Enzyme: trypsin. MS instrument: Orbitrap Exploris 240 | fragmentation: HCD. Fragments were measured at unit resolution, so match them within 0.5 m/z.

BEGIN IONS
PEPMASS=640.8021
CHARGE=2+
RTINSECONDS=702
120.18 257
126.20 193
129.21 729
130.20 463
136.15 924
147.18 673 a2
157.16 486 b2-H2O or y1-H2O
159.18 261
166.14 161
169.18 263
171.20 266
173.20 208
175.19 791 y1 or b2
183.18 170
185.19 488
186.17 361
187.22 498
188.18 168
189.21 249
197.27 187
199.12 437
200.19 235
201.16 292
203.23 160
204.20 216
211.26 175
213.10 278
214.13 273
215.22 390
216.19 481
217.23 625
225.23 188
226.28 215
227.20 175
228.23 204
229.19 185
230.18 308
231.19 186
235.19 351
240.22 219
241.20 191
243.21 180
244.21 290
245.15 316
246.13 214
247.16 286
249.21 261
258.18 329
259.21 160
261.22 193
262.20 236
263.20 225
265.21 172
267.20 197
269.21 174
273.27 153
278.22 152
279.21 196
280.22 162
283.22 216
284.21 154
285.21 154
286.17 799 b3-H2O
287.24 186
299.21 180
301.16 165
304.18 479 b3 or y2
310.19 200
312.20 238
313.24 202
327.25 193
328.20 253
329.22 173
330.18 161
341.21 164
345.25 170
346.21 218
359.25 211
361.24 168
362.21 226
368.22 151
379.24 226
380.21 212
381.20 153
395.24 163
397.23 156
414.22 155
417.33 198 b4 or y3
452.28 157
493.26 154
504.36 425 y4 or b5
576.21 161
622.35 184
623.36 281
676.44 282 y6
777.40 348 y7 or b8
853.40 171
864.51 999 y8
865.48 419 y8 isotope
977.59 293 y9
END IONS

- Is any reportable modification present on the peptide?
  Nope.

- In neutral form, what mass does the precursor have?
  1279.590 Da, where the mass equals 2 times (m/z − 1.00728).

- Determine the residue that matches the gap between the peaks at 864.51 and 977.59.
  The two peaks differ by 113.08; this matches leucine or isoleucine (L/I), residue mass 113.08.

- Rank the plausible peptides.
  SSEISTGDSLER - 99%